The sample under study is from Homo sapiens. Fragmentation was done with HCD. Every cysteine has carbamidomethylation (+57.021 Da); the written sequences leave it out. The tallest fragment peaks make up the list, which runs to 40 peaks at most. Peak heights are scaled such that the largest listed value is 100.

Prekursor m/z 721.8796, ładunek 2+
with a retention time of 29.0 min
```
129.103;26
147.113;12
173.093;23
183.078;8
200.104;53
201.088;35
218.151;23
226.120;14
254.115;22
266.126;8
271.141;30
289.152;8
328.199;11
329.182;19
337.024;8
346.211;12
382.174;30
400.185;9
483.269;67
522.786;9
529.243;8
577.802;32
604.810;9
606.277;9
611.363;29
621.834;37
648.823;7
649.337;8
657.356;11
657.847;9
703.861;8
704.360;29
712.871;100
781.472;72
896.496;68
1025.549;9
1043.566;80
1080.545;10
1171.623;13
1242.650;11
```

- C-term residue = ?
  The residue is lysine (K).

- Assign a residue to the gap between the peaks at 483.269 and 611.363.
  Measured gap 128.094 versus residue mass 128.095: a match to lysine (K).

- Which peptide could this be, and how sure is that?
  EAAQFDGLKHQAK (99%)

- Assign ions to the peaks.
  [(129.103, "y1-H2O"), (147.113, "y1"), (173.093, "a2"), (183.078, "b2-H2O"), (200.104, "internal AQ"), (201.088, "b2"), (218.151, "y2"), (254.115, "b3-H2O"), (266.126, "internal HQ"), (271.141, "internal AAQ"), (328.199, "y3-H2O"), (329.182, "y3-NH3"), (346.211, "y3"), (382.174, "b4-H2O"), (400.185, "b4"), (483.269, "y4"), (529.243, "b5-H2O"), (577.802, "y10-NH3++"), (611.363, "y5"), (621.834, "y11++"), (648.823, "b12++"), (657.356, "y12++"), (712.871, "precursor-H2O++"), (781.472, "y7"), (896.496, "y8"), (1025.549, "y9-H2O"), (1043.566, "y9"), (1171.623, "y10")]

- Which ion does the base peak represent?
  That peak, m/z 712.871, is precursor-H2O++: the whole peptide after loss of water.

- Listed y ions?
  y1, y2, y3, y4, y5, y7, y8, y9, y10, y11 and y12.

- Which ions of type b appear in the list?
  b2, b4 and b12.

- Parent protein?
  Protein-arginine deiminase type-1 (PADI1, Q9ULC6), residues 512 to 524.